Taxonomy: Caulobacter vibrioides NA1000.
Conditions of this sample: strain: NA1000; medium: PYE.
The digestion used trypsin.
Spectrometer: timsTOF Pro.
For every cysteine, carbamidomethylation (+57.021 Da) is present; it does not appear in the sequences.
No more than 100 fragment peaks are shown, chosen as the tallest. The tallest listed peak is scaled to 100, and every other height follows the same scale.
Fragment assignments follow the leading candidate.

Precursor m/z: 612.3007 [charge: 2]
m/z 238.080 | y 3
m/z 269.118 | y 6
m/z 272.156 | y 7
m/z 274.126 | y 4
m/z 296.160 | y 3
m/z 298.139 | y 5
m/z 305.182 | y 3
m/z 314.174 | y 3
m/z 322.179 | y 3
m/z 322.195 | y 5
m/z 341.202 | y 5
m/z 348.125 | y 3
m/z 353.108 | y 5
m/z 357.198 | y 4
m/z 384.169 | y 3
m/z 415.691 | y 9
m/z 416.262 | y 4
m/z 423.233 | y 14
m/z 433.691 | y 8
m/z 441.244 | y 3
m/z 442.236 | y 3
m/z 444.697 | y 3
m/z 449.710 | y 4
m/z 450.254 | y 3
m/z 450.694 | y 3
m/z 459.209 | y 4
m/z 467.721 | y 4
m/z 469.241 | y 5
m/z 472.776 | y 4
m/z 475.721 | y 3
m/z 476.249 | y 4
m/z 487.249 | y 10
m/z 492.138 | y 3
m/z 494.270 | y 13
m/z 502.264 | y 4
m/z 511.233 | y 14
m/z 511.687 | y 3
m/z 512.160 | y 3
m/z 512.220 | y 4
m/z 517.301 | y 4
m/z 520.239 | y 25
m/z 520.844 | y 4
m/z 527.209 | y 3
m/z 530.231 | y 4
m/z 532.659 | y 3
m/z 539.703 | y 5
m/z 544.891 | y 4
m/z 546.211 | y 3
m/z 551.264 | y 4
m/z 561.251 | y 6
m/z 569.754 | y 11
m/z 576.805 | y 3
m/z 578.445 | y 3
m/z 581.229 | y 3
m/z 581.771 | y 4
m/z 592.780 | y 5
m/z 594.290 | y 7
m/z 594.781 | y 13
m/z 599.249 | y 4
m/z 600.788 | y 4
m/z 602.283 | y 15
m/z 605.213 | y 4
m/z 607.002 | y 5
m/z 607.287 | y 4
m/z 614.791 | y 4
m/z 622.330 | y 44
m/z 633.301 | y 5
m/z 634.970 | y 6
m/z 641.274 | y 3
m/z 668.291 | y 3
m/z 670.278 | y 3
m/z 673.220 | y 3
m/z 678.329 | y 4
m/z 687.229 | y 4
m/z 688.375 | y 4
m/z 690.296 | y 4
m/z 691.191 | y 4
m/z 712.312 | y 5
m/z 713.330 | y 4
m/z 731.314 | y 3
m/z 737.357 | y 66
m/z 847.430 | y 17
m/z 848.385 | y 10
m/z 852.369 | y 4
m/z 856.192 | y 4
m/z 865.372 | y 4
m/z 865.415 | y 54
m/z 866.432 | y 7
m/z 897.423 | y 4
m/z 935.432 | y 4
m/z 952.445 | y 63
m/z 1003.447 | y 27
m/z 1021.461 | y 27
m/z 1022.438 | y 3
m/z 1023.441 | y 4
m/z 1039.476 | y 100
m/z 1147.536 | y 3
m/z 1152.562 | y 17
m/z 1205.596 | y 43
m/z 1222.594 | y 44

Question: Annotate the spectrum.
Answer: 423.23 y3+, 494.27 y4+, 622.33 y5+, 737.36 y6+, 865.42 y7+, 952.45 y8+, 1039.48 y9+, 520.24 y9++, 1152.56 y10+, 272.16 b3+, 487.25 b5+, 602.28 b6+, 848.39 y7-NH3+, 467.72 y8-H2O++, 1021.46 y9-H2O+, 511.23 y9-H2O++, 469.24 b5-H2O+

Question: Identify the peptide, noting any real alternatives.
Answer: ALSSQDQATFR
Reliability: 0.99

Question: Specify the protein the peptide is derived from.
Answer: Chaperone protein dnaK (CCNA_01543, A0A0H3C6X4), residues 332 to 342.

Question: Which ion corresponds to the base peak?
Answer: The identity of the m/z 1039.476 peak is y9+: the last 9 residues (SSQDQATFR), charge 1+.

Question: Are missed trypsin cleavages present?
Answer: No, none.